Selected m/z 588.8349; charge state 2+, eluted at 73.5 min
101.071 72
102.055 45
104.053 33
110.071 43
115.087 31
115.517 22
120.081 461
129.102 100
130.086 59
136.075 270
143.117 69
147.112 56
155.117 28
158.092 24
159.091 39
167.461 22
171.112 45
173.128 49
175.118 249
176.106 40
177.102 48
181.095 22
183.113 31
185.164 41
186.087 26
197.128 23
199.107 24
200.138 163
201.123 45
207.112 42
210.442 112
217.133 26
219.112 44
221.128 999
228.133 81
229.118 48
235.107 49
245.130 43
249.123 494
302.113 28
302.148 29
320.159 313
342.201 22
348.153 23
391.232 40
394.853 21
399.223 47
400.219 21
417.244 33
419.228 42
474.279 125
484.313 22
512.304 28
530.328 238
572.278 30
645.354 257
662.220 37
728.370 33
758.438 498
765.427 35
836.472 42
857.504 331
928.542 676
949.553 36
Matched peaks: y1 at 175.118 | y3 at 417.244 | y4 at 530.328 | y5 at 645.354 | y6 at 758.438 | y7 at 857.504 | y8 at 928.542 | b2 at 249.123 | b3 at 320.159 | b4 at 419.228 | y1-NH3 at 158.092 | y3-NH3 at 400.219 | b3-H2O at 302.148 | a2 at 221.128 | a4 at 391.232 | int AV-CO at 143.117 | int AV at 171.112 | int ID-CO at 201.123 | int FA at 219.112 | int ID at 229.118 | int IDI at 342.201 | int AVID at 399.223 | imm E at 102.055 | imm F at 120.081
Proposed peptide: TFAVIDILER (99%)
Modifications: none
Chemical formula: C54H89N13O16
Monoisotopic mass: 1175.6550 Da
Error: +0.2 ppm
Intensity explained: 71%
Backbone bonds with an ion: 7 of 9
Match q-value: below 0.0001
From protein: Uncharacterized protein LOC116306451 (LOC116306451, A0A6P8J2T4)
Position in protein: 112-121
Observed mass: 1175.655 Da
Residues the ladder does not order: T1-F2, L8-E9

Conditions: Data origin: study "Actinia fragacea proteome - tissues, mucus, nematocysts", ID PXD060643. The sample material stems from Actinia fragacea. Digest: trypsin. MS instrument: Q Exactive HF.